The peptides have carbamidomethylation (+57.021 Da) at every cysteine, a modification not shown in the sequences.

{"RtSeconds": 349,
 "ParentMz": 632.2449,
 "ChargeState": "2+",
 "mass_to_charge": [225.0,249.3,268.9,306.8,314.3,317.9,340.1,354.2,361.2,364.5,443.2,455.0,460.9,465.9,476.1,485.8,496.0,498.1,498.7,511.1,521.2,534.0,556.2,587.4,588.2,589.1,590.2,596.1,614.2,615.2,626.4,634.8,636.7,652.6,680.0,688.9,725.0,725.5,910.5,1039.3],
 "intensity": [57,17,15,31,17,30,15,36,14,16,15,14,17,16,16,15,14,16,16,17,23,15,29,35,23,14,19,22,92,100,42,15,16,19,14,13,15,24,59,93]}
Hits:
* SHENCDQSMR, 0.99
Elemental formula: C46H74N18O20S2 | Precursor mass error: -1.2 ppm | Share of listed intensity explained: 25% | Bonds covered: 3 of 9 | From protein: Serine/threonine-protein kinase 3 (Stk3, Q9JI10) | Position in protein: 412-421
Annotation:
* 225.0 = b2
* 354.2 = b3
* 521.2 = y4
* 910.5 = y7
* 1039.3 = y8

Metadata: Origin (species): Mus musculus. Sample conditions: material: oncogene-expressing (E1A, HRas G12V) mouse embryonic fibroblasts; genotype: Rnf144b knockdown (shRNA); medium: DMEM with 10% FBS. The proteins had been digested by trypsin. Measured on Orbitrap Eclipse (HCD). Expect fragment mass errors of up to 0.5 m/z.